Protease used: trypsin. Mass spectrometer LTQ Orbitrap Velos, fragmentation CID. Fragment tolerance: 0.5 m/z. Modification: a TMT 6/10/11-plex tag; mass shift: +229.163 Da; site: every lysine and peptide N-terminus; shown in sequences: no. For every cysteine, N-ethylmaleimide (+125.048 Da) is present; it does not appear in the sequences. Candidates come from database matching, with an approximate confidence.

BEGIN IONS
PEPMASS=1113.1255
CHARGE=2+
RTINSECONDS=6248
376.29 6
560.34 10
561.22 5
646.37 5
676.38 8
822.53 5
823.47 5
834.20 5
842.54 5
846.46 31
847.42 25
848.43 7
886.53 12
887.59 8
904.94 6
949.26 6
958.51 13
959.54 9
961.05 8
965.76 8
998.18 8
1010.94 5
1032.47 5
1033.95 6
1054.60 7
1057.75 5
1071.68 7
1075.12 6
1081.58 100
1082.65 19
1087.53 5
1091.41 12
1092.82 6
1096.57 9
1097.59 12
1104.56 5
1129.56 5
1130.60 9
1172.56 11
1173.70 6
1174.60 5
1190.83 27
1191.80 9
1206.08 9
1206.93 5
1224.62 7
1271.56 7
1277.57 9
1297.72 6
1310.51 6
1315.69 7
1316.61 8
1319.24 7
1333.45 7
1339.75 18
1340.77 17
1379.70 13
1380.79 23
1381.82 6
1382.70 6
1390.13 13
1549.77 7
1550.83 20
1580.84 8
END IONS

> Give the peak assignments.
m/z 376.29: y1
m/z 676.38: b4
m/z 846.46: y5
m/z 886.53: b6
m/z 887.59: b6 isotope
m/z 1032.47: y7
m/z 1096.57: b8
m/z 1129.56: y8
m/z 1224.62: y9-H2O
m/z 1339.75: y10
m/z 1340.77: y10 isotope
m/z 1379.70: b11
m/z 1549.77: y12

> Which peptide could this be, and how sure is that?
1. VM[+15.9949]AEPIPLPADPMELK, 0.99

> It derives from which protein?
Surfeit locus protein 1 (Surf1, P09925), residues 105 to 120.

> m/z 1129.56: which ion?
m/z 1129.56 is y8: the last 8 residues (PADPMELK), charge 1+.

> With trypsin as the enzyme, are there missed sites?
Zero missed sites.